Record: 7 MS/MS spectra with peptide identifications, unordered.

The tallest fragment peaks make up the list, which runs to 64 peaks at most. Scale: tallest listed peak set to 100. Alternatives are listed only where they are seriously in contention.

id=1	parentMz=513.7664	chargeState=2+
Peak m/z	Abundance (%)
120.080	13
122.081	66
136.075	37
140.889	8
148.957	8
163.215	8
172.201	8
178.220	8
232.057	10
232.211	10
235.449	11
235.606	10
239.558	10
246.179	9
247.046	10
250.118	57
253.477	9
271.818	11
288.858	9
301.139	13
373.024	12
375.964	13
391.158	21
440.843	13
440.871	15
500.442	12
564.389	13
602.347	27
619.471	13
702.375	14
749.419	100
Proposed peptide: NYFENLVK 90%
PTMs: none
Molecular formula: C48H71N11O14
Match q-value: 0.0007
Order not fixed by the main ion series: N1-Y2, E4-L6, V7-K8
Explained peaks:
- 120.08: immonium F
- 136.08: immonium Y
- 246.18: y2
- 250.12: a2
- 602.35: y5
- 749.42: y6

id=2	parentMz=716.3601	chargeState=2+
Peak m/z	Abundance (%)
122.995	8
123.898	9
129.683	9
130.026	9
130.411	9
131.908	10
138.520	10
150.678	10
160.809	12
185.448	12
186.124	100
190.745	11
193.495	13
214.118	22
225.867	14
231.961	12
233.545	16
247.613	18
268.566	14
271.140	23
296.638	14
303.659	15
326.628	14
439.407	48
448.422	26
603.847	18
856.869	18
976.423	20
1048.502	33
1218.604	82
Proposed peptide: NVGIEDNMDLIAK 90%
PTMs: none
Molecular formula: C60H102N16O22S
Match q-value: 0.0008
Order not fixed by the main ion series: N1-V2, E5-K13
Explained peaks:
- 186.12: a2
- 214.12: b2
- 271.14: b3
- 1048.50: y9
- 1218.60: y11

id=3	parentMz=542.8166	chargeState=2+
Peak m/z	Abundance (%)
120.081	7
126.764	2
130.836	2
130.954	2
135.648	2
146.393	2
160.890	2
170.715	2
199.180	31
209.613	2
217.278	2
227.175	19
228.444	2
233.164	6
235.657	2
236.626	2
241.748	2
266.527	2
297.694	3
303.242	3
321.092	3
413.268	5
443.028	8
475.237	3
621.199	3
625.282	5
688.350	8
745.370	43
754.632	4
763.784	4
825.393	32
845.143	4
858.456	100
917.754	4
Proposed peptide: LLLGNVWNR 99%
PTMs: none
Molecular formula: C50H81N15O12
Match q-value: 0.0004
Order not fixed by the main ion series: N5-V6, W7-R9
Explained peaks:
- 199.18: a2
- 227.18: b2
- 475.24: y3
- 688.35: y5
- 745.37: y6
- 858.46: y7

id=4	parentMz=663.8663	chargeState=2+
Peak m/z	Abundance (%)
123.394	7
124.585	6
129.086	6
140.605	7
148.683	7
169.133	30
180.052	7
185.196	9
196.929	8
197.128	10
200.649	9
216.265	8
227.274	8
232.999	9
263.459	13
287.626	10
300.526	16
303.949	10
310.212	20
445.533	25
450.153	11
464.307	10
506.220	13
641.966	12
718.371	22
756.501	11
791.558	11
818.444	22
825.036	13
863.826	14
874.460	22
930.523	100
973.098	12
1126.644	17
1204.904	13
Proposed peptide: AEPVLVVLEDSR 90%
PTMs: none
Molecular formula: C58H99N15O20
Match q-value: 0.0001
Order not fixed by the main ion series: A1-E2, P3-V4, L5-V6, V7-L8, E9-R12
Explained peaks:
- 310.21: internal PVL
- 506.22: y4
- 718.37: y6
- 930.52: y8
- 1126.64: y10

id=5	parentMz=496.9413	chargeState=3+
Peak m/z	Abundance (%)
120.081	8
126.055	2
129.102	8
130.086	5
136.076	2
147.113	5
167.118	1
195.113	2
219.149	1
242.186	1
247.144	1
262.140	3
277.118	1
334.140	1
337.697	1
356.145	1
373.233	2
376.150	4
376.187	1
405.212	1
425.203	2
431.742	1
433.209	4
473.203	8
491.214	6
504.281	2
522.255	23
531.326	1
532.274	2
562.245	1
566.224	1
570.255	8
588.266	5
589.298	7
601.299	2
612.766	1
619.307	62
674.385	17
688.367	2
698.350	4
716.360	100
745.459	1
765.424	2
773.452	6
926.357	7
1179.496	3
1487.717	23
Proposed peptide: LKVFEGVPPPYDK 99%
PTMs: none
Molecular formula: C72H109N15O19
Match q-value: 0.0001
Order not fixed by the main ion series: V3-G6
Explained peaks:
- 120.08: immonium F
- 129.10: y1-H2O
- 130.09: y1-NH3
- 136.08: immonium Y
- 147.11: y1
- 167.12: internal PP-CO
- 195.11: internal PP
- 219.15: internal VF-CO
- 242.19: b2
- 247.14: internal VF
- 262.14: y2
- 277.12: internal FE
- 334.14: internal FEG
- 337.70: b6 2+
- 376.15: internal PYD
- 376.19: internal VFE
- 425.20: y3
- 433.21: internal VFEG
- 473.20: internal PPYD
- 504.28: internal KVFE
- 522.26: y4
- 570.26: internal PPPYD
- 601.30: y5-H2O
- 619.31: y5
- 674.39: b6
- 688.37: y12 2+
- 698.35: y6-H2O
- 716.36: y6
- 745.46: a7
- 773.45: b7

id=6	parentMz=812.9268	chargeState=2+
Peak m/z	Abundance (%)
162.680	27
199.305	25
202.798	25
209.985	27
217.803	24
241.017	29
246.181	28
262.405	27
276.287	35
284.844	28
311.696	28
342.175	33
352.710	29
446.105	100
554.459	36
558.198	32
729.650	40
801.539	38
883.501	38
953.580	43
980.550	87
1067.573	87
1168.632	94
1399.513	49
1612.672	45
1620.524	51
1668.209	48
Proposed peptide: GWNVTSPGPLDNVLR 90%
PTMs: none
Molecular formula: C72H113N21O22
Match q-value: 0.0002
Order not fixed by the main ion series: G1-V4, G8-R15
Explained peaks:
- 883.50: y8
- 980.55: y9
- 1067.57: y10
- 1168.63: y11

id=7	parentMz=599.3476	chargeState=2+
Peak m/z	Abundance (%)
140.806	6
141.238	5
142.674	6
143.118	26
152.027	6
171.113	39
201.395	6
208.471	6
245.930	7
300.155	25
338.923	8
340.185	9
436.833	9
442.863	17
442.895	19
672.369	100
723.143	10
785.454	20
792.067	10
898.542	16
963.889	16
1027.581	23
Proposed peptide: AVELLPELWK 90%
PTMs: none
Molecular formula: C58H92N12O15
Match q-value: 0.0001
Order not fixed by the main ion series: A1-V2, P6-K10
Explained peaks:
- 143.12: a2
- 171.11: b2
- 300.16: b3
- 340.19: internal LPE
- 672.37: y5
- 785.45: y6
- 898.54: y7
- 1027.58: y8

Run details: organism=Arabidopsis thaliana. The proteins had been digested by trypsin. The peptides were measured on Q Exactive. Note that fragments of known charge are reported as if singly charged.